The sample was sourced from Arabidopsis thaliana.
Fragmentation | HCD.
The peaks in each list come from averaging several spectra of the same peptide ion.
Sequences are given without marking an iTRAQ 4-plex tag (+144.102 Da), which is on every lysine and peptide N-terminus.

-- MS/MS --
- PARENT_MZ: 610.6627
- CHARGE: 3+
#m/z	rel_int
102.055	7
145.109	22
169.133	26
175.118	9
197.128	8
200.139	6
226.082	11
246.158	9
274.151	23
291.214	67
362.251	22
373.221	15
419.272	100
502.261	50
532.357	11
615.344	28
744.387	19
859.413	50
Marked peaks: 291.214 is y1; 362.251 is y2; 419.272 is y3; 532.357 is y4; 274.151 is b1; 373.221 is b2; 502.261 is b3; 615.344 is b4; 744.387 is b5; 859.413 is b6; 246.158 is a1; 169.133 is PV-CO internal; 197.128 is PV internal; 102.055 is Imm-E; 145.109 is cleaved tag
Candidate: EVELEDPVENIGAK (confident, 99%)
Modified residues: only the fixed ones